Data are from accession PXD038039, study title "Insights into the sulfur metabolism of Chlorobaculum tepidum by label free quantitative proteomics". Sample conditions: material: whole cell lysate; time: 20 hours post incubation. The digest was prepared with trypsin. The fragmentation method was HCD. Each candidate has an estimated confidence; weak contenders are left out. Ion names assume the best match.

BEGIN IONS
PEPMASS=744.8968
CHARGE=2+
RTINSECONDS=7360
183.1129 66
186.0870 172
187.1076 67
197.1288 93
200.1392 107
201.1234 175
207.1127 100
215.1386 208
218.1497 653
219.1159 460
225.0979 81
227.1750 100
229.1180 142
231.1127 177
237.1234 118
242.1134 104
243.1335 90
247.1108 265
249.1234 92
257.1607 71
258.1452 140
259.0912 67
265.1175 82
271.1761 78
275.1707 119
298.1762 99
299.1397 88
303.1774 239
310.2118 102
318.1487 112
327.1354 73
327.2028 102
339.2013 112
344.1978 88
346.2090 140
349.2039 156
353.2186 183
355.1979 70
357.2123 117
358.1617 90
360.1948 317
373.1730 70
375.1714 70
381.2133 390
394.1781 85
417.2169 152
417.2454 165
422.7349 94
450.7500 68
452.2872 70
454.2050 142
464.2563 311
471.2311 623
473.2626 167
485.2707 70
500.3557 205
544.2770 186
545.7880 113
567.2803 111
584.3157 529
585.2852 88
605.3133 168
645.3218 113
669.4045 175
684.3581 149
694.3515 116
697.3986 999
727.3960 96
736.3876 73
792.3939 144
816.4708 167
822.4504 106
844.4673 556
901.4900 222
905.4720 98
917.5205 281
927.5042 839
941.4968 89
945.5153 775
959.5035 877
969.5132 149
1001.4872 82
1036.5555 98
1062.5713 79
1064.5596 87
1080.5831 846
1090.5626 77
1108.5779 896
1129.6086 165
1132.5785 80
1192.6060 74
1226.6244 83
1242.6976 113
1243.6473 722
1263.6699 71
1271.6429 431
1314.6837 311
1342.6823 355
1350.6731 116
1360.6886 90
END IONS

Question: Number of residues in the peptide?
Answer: The peptide is 13 residues long.

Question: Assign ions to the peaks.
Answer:
m/z 218.1497: y2
m/z 381.2133: y3
m/z 544.2770: y4
m/z 645.3218: y5
m/z 792.3939: y6
m/z 905.4720: y7
m/z 471.2311: b5
m/z 584.3157: b6
m/z 697.3986: b7
m/z 349.2039: b7^2
m/z 844.4673: b8
m/z 422.7349: b8^2
m/z 945.5153: b9
m/z 473.2626: b9^2
m/z 1108.5779: b10
m/z 1271.6429: b11
m/z 1342.6823: b12
m/z 200.1392: y2-H2O
m/z 201.1234: y2-NH3
m/z 1314.6837: y12-H2O
m/z 454.2050: b5-NH3
m/z 927.5042: b9-H2O
m/z 464.2563: b9-H2O^2
m/z 1090.5626: b10-H2O
m/z 545.7880: b10-H2O^2
m/z 669.4045: a7
m/z 816.4708: a8
m/z 917.5205: a9
m/z 1080.5831: a10
m/z 1243.6473: a11
m/z 736.3876: precursor-NH3^2
m/z 227.1750: int II
m/z 229.1180: int DI
m/z 231.1127: int FT-H2O
m/z 237.1234: int TY-CO
m/z 249.1234: int FT
m/z 265.1175: int TY
m/z 299.1397: int YY-CO
m/z 327.1354: int YY

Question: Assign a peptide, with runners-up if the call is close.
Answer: RAGADIIFTYYAK
Probability correct: 99%
Competing matches: none
Probably mixed in: M[+15.9949]VIGIPSGITEVEK [z=2] - b2 247.1108, b3 360.1948, b4 417.2169, y5 605.3133, y9 959.5035, y11 1129.6086, y12 1242.6976